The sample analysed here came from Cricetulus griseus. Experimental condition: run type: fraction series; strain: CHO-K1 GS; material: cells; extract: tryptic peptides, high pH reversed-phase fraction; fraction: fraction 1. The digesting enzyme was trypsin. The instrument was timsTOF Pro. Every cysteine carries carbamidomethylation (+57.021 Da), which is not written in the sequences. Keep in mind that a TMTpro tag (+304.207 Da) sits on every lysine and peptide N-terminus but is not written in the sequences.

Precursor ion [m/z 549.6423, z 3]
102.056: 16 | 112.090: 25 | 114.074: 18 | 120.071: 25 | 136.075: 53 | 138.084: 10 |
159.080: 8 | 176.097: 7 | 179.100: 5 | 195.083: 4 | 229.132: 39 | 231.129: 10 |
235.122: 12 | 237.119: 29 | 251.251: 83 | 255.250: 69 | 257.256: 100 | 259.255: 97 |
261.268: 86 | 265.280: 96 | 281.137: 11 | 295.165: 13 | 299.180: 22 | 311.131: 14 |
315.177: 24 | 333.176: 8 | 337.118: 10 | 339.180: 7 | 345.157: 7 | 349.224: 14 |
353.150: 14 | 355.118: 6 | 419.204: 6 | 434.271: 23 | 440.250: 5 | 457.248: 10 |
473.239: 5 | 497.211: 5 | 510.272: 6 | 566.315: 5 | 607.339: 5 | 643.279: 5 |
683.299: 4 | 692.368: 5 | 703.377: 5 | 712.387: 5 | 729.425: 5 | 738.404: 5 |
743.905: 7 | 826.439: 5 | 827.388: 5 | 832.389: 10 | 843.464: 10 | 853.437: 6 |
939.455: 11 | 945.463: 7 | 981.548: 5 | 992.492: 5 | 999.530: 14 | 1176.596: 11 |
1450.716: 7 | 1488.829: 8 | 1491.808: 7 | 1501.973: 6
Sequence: EVDRNQELLAR
Estimated confidence: probable
Chemical formula: C63[13C]7H120N20[15N]2O23
Calculated mass: 1645.9072 Da
Mass error: -1.3 ppm
Explained intensity: 8%
Bond coverage: 3 of 10
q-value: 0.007
Organism: Cricetulus griseus
Residues whose order the peaks leave open: V2-R4, Q6-R11
Peak annotations: 729.425: y6 | 843.464: y7 | 607.339: y10++ | 229.132: y2-NH3 | 712.387: y6-NH3 | 826.439: y7-NH3 | 981.548: y8-H2O | 692.368: b9-H2O++ | 102.056: immonium E